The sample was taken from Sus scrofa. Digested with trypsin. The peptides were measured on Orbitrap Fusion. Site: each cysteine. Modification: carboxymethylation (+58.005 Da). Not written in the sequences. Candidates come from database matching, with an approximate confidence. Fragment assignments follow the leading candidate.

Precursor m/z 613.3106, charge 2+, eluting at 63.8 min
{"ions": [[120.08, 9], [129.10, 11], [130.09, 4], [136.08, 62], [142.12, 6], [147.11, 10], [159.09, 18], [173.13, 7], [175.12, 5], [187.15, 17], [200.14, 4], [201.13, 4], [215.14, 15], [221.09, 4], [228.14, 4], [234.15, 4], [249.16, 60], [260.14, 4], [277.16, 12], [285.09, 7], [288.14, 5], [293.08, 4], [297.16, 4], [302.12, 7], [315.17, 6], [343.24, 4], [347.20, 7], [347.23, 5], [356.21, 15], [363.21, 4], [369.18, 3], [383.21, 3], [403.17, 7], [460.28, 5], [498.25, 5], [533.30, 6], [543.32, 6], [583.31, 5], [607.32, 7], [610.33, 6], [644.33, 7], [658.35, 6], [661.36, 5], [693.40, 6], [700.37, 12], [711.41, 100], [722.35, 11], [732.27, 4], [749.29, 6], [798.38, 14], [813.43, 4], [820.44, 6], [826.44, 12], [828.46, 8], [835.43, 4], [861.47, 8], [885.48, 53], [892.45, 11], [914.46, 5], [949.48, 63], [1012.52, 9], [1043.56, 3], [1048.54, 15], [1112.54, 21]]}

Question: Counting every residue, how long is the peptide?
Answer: 11 residues long.

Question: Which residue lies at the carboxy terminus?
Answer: Residue: lysine (K).

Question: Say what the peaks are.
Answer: {"y1 +K": 147.11, "y3 +AE": 347.20, "y4 +L": 460.28, "y5 +M[+15.9949]": 607.32, "y6 +D": 722.35, "y7 +L": 835.43, "y8 +G": 892.45, "y9 +G": 949.48, "y10 +Y": 1112.54, "b2 +IY": 277.16, "y1-H2O": 129.10, "y1-NH3": 130.09, "y5-CH4SO": 543.32, "y6-CH4SO": 658.35, "y8-CH4SO": 828.46, "y9-CH4SO": 885.48, "y10-CH4SO": 1048.54, "a2": 249.16, "int. GGL": 228.14, "imm. Y": 136.08}

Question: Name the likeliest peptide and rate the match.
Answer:
#1 IYGGLDM[+15.9949]LAEK: 99%
Probable second peptide in the scan: ITWDPPSSPVK/2 at m/z 613.82, with b2 215.14, y3 343.24, y7 711.41, y8 826.44, y9 1012.52